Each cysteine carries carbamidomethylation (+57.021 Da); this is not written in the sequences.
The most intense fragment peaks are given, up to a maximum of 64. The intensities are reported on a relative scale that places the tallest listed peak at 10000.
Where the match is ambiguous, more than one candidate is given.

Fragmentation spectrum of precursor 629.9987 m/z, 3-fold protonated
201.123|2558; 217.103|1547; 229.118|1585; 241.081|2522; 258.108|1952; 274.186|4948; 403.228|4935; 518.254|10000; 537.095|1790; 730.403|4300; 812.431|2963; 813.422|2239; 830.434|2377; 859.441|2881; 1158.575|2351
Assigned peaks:
y2 274.19
y3 403.23
y4 518.25
y6 730.40
y7 859.44
b8 830.43
b11 1158.58
b8-18 812.43
internal EV-28 201.12
internal EV 229.12
internal QE 258.11
Top candidate: LPLFNASSAQEVLN[Deamidated]EVR
Estimated probability: 90%
Not ruled out: none close
Modified residues: deamidation on N14
Molecular formula: C83H134N22O28
Theoretical neutral mass: 1886.9738 Da
Intensity explained: 83%
Backbone bonds with an ion: 6 of 16
Order not shown by the fragments: L1-S8, A9-Q10, V12-L13, V16-R17

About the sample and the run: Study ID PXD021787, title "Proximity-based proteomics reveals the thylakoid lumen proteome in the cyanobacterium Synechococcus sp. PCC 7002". Organisms in this study: Synechococcus sp. and Picosynechococcus sp. PCC 7002. Sample details: strain: PCC 7002; material: cells; medium: A+ medium, 37 °C, continuous light; treatment: biotin-phenol 2.5 mM 30 min then H2O2 10 mM 1 min (APEX2 labelling); extract: streptavidin enrichment of biotinylated proteins, on-bead trypsin digest. Peptides were generated by digestion with trypsin. The experiment used Q Exactive HF-X as its mass spectrometer. Charge deconvolution was applied to those fragments whose charge was readable.